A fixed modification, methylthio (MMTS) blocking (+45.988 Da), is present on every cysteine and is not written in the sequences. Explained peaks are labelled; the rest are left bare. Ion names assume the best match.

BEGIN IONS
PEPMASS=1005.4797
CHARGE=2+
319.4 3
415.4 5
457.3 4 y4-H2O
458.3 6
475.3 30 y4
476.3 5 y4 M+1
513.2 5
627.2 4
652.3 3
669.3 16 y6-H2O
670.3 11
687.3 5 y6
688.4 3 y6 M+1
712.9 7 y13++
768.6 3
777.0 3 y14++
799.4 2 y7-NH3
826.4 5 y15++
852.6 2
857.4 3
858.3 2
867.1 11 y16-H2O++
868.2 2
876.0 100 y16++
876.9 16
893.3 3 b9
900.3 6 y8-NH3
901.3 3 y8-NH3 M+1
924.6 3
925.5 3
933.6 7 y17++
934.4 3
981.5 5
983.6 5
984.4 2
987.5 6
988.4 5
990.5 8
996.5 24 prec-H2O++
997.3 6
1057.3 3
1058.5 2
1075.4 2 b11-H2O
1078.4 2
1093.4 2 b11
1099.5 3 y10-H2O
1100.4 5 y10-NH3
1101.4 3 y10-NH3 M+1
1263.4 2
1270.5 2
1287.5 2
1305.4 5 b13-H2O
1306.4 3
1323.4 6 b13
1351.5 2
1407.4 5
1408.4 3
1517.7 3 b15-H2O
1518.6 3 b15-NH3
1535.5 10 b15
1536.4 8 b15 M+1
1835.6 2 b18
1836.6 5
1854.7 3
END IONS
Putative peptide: SGDVVQGSYSLTEPDGSRR (very strong)
Formula: C82H132N26O33 | Monoisotopic mass: 2008.9450 Da | Mass error: -0.1 ppm | Explained intensity: 66% | Taxon: Bemisia tabaci | Neutral mass: 2008.945 Da | Stretches of unproven order: S1-G2, G7-Y9, S10-L11, T12-E13, P14-D15, G16-R18

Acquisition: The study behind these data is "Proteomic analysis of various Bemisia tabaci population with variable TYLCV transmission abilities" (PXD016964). The specimen is from Bemisia tabaci. Recorded for this sample: material: whole adult insects; medium: cotton seedlings. Digestion: trypsin. For these measurements the instrument was LTQ Orbitrap Velos. MS2 resolution: low (0.5 m/z tolerance).